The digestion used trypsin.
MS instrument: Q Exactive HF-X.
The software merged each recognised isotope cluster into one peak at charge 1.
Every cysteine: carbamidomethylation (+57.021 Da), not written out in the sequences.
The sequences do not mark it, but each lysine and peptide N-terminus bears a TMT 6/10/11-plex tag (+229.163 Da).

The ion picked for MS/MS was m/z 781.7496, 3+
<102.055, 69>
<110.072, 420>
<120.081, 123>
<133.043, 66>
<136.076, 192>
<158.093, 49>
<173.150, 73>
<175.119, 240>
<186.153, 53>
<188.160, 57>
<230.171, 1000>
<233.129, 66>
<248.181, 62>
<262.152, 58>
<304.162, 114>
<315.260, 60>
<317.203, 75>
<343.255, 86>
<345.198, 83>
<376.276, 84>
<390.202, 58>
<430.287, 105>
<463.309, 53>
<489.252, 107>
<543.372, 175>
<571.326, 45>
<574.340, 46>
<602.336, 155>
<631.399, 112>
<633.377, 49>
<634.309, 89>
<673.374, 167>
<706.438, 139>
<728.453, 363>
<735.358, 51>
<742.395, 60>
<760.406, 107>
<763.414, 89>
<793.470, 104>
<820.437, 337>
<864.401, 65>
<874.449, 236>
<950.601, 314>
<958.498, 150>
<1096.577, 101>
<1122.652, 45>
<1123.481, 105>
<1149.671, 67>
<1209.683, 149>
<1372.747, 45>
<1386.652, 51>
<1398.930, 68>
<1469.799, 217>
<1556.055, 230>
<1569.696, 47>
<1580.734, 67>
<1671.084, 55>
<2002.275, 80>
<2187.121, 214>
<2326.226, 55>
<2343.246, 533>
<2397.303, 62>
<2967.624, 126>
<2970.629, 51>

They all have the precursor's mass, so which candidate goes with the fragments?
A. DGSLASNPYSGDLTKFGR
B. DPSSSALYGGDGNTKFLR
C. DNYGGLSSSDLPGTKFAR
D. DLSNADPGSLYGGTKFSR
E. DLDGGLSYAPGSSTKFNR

DGSLASNPYSGDLTKFGR, labeled A. b and y ions matched in the spectrum: 12 for A, 2 for B, 2 for C, 3 for D and 2 for E.

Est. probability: 99%
Assigned peaks:
175.119	y1
950.601	y6
1122.652	y8
1209.683	y9
1372.747	y10
1469.799	y11
345.198	b1
489.252	b3
602.336	b4
673.374	b5
760.406	b6
874.449	b7
158.093	y1-NH3
742.395	b6-H2O
317.203	a1
574.340	a4
2343.246	precursor
120.081	immonium F
136.076	immonium Y
230.171	whole tag